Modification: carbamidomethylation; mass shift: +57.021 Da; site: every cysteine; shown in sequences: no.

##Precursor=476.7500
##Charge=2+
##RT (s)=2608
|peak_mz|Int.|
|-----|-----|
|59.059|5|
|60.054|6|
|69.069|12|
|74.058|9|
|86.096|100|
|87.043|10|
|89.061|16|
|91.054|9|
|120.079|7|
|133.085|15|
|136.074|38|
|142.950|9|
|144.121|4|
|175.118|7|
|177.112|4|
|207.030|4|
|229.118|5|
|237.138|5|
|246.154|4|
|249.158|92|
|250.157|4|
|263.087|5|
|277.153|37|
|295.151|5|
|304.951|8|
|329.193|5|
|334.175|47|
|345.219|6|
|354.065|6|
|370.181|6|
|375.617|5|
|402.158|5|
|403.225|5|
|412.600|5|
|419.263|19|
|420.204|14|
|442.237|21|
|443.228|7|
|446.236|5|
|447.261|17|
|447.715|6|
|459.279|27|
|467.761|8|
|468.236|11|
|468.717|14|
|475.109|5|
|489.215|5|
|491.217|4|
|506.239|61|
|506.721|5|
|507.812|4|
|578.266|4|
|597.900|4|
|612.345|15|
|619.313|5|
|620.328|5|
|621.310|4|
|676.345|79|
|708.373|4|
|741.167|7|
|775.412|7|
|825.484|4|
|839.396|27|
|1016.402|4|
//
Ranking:
#1 IYGLPSM(+15.99)R, 0.99
Modified residues: oxidation on M7 | Formula: C42H69N11O12S | Calculated monoisotopic mass: 951.4848 Da | Precursor mass error: +0.7 ppm | Explained intensity: 66% | Bond coverage: 5 of 7 | Source protein: Nitrous-oxide reductase (nosZ, I3R9L6) | Stretches of unproven order: P5-M7
Matched peaks: imm(L/I) = 86.10; imm(Y) = 136.07; y1 = 175.12; a2 = 249.16; b2 = 277.15; b3 = 334.18; a4 = 419.26; y7^2 = 420.20; y4-CH4SO = 442.24; b4 = 447.26; p-NH3^2 = 468.24; y4-NH3 = 489.22; y4 = 506.24; y6-CH4SO = 612.35; y5 = 619.31; y6 = 676.35; y7-CH4SO = 775.41; y7 = 839.40

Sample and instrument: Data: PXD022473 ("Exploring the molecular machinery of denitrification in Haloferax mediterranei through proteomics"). This one is from Haloferax mediterranei ATCC 33500. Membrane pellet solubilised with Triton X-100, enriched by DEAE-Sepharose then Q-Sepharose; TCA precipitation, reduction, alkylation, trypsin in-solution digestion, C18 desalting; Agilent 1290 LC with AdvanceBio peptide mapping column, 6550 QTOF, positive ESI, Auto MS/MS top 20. Sample details: strain: R-4 (ATCC 33500); material: membrane fraction (detergent micelles); genotype: wild type; treatment: anaerobic with 50 mM nitrate (denitrifying); time: 6 days anaerobic incubation; medium: 20% salt water with 0.5% yeast extract; extract: Triton X-100 solubilised membrane proteins; method: reversed-phase peptide LC, positive ESI QTOF, Auto MS/MS. Digest: trypsin. Spectra were acquired by CID fragmentation.